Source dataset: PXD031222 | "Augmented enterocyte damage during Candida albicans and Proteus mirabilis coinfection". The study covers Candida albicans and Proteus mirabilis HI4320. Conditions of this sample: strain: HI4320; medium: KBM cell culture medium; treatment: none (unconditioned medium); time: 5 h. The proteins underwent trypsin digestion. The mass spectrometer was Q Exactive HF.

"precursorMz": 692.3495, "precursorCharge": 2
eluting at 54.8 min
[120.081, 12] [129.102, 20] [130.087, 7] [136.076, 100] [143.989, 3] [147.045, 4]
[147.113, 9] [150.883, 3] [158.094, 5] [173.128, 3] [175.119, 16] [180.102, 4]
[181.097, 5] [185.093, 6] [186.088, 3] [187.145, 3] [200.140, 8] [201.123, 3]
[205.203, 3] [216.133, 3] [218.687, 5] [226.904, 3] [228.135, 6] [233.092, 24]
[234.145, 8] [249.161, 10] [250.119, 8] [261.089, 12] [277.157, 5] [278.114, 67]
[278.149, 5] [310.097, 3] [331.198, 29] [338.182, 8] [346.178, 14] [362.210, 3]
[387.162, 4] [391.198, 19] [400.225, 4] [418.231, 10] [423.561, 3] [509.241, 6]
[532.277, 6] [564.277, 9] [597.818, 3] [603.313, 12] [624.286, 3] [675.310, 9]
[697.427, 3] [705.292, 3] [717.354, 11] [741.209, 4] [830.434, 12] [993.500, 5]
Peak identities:
129.102  y1-H2O
130.087  y1-NH3
136.076  immonium Y
147.113  y1
158.094  internal-NA-CO
185.093  internal-SP
186.088  internal-NA
200.140  internal-NL-CO
216.133  y2-H2O
228.135  internal-NL
234.145  y2
249.161  internal-LY-CO
250.119  a2
261.089  b2-NH3
277.157  internal-LY
278.114  b2
331.198  y3
387.162  internal-NANS
391.198  b3
418.231  y4
532.277  y5
603.313  y6
717.354  y7
830.434  y8
993.500  y9
Putative IDs:
1. YNLYLNANSPSK (confident, 99%)
PTMs: none
Calculated monoisotopic mass: 1382.6830 Da
Share of listed intensity explained: 69%
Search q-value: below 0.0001
Source protein: LysR-family transcriptional regulator (PMI0629, B4ESW9)
Location: 264-275
Organism: Proteus mirabilis
Residues whose order the peaks leave open: Y1-N2